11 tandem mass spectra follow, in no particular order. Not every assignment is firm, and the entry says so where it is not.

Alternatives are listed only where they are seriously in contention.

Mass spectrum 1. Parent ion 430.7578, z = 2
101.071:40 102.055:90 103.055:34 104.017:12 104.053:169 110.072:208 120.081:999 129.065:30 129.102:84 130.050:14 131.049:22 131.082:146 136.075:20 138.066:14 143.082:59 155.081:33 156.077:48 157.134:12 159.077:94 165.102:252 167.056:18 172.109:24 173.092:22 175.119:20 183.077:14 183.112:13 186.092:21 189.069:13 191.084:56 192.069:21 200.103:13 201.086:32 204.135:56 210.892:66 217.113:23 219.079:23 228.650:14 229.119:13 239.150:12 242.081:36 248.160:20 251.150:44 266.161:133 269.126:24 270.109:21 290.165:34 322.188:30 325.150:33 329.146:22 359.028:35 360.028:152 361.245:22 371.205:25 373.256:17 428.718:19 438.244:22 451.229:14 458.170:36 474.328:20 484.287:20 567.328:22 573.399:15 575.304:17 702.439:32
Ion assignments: [(248.160, "y2"), (361.245, "y3"), (474.328, "y4"), (573.399, "y5"), (702.439, "y6"), (159.077, "b2"), (129.102, "y1-H2O"), (270.109, "b3-H2O"), (131.082, "a2"), (102.055, "imm(E)")]
Sequences that fit:
1. SAEVILTK: good, 85%
2. another sequence or form: speculative, 15%

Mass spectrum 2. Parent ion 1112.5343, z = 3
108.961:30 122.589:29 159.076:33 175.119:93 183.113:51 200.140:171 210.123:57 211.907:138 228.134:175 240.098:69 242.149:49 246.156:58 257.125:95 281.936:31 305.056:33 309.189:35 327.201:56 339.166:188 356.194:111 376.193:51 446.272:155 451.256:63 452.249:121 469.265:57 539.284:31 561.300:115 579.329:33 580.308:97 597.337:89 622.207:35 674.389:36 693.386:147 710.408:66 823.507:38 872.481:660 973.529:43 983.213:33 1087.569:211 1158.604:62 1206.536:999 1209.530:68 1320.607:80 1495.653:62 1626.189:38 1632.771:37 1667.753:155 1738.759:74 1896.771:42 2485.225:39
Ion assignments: nothing assigned
Sequences that fit: no confident match

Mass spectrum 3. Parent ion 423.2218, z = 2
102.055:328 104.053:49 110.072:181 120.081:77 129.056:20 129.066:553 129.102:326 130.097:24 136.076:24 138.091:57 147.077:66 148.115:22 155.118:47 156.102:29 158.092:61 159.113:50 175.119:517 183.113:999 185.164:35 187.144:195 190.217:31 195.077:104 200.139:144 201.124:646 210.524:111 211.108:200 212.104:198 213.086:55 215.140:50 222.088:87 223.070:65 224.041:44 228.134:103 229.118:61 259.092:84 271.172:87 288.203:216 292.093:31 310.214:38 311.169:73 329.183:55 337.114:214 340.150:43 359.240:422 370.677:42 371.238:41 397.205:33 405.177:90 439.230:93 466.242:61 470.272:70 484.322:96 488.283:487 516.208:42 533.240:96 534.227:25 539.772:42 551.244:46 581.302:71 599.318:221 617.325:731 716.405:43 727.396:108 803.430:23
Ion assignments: [(175.119, "y1"), (288.203, "y2"), (359.240, "y3"), (488.283, "y4"), (617.325, "y5"), (229.118, "b2"), (158.092, "y1-NH3"), (470.272, "y4-H2O"), (599.318, "y5-H2O"), (211.108, "b2-H2O"), (340.150, "b3-H2O"), (102.055, "a1"), (201.124, "a2"), (259.092, "int(EE)")]
Sequences that fit:
1. EVEEALR: firm, 98%

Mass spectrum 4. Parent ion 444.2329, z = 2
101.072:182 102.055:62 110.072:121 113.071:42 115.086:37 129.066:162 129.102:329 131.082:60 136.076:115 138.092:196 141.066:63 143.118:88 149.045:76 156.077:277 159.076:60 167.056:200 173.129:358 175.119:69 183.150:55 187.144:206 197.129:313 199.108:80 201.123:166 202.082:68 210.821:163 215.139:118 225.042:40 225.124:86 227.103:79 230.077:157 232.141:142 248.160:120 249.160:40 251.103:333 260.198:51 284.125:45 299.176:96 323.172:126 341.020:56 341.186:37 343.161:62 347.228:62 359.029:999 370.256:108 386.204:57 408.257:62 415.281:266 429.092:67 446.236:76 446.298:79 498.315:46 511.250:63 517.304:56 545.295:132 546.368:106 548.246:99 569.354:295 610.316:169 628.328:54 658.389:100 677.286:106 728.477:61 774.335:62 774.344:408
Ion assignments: [(175.119, "y1"), (232.141, "y2"), (446.236, "y4"), (658.389, "y6"), (230.077, "b2"), (343.161, "b3"), (202.082, "a2")]
Sequences that fit:
1. NDIVVDGR: fair, 70%
2. another sequence or form: speculative, 30%

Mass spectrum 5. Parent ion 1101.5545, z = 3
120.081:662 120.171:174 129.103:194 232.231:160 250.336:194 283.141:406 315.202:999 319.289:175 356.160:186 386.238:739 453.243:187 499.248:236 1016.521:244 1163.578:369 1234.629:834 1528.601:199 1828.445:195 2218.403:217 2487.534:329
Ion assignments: nothing assigned
Sequences that fit: unassigned

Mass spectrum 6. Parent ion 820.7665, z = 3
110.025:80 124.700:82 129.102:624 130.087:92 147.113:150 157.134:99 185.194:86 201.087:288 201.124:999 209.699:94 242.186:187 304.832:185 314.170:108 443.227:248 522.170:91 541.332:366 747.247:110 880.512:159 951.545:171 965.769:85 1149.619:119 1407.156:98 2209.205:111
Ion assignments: nothing assigned
Sequences that fit: no peptide assigned

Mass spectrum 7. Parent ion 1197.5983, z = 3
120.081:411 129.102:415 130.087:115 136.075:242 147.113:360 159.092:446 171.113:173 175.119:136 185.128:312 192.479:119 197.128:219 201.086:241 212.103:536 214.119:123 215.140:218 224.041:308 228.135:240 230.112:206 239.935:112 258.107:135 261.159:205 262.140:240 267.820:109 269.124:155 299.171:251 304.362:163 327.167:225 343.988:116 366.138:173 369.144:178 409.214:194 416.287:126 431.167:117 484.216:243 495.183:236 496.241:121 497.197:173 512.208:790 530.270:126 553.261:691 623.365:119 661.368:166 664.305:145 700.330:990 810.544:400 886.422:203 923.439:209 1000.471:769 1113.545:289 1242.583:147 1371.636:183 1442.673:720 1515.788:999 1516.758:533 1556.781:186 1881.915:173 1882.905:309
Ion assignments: nothing assigned
Sequences that fit: unidentified

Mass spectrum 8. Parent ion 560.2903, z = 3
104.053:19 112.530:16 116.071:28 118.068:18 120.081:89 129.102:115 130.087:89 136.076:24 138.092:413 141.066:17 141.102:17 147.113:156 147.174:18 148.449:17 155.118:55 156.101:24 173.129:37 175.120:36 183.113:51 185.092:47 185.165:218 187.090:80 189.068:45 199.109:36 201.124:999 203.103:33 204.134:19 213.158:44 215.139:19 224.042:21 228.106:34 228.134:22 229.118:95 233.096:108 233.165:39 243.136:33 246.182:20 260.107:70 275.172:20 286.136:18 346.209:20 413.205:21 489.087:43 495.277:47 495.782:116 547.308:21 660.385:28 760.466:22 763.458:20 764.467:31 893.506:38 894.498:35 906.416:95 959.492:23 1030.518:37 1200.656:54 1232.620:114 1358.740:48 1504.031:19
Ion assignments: nothing assigned
Sequences that fit: unassigned

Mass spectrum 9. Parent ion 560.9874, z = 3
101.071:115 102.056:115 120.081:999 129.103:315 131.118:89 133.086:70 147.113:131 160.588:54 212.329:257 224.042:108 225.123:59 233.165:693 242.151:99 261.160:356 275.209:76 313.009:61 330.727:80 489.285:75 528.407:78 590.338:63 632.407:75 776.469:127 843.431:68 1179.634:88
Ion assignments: nothing assigned
Sequences that fit: none found

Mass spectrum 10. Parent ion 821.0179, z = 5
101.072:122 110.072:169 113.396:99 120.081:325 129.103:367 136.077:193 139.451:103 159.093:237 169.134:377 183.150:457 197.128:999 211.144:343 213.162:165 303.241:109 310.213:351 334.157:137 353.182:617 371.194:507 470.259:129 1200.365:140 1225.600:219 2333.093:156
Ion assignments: [(1225.600, "y11"), (371.194, "b3"), (470.259, "b4"), (129.103, "y1-H2O"), (353.182, "b3-H2O"), (310.213, "int(PVI)"), (101.072, "imm(Q)"), (110.072, "imm(H)"), (120.081, "imm(F)"), (159.093, "imm(W)")]
Sequences that fit:
1. ELQVPVIPIFWVAGEDHDLDEINFVHTSEENGPVKK: tentative, 60%
2. another sequence or form: tentative, 40%

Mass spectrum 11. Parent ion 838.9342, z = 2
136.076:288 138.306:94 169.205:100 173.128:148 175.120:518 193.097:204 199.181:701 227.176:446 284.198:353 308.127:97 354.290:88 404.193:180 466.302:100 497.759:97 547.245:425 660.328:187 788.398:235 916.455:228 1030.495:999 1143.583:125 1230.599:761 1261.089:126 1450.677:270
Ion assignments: nothing assigned
Sequences that fit: no confident match

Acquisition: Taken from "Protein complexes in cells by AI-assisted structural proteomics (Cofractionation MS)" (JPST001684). The sample originates from Bacillus subtilis subsp. subtilis str. 168. Digestion protease: trypsin. What were the spectra measured on? Q Exactive.